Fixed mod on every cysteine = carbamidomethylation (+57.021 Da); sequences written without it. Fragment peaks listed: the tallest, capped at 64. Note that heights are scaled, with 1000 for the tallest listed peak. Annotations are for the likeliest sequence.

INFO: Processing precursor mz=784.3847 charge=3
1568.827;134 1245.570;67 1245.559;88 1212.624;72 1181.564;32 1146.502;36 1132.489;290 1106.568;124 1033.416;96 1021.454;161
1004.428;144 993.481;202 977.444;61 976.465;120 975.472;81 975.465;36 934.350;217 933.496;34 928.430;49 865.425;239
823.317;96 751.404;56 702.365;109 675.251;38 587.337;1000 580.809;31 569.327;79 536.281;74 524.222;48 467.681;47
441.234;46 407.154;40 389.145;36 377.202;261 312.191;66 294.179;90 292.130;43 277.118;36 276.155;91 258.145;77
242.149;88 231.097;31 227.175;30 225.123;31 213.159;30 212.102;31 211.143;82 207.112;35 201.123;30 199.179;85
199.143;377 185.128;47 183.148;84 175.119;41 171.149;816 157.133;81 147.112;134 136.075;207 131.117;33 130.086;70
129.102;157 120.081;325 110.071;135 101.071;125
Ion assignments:
101.071	Imm-Q
110.071	Imm-H
120.081	Imm-F
129.102	y1-18
130.086	y1-17
136.075	Imm-Y
147.112	y1
171.149	a2
183.148	int. PL-28
199.143	b2
199.179	int. LI-28
211.143	int. PL
227.175	int. LI
231.097	int. TE
242.149	int. QL
258.145	y2-18
276.155	y2
277.118	int. FE
292.130	int. QY
294.179	int. PLT-18
312.191	int. PLT
377.202	y3
407.154	int. QYD
441.234	int. PLTE
569.327	y5-18
587.337	y5
702.365	y6
865.425	y7
975.472	y8-18
976.465	y8-17
993.481	y8
1004.428	b8
1106.568	y9
1132.489	b9
1245.570	b10
Leading candidate: VVFENHM(+15.99)MQLIQYDPLTEK (low, 50%); or VVFENHMM(+15.99)QLIQYDPLTEK (low, 45%)
The site of the modification is ambiguous.
Precursor neutral mass: 2350.132 Da

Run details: Protein cleavage by trypsin. What were the spectra measured on? Q Exactive. Note that fragments of known charge are reported as if singly charged.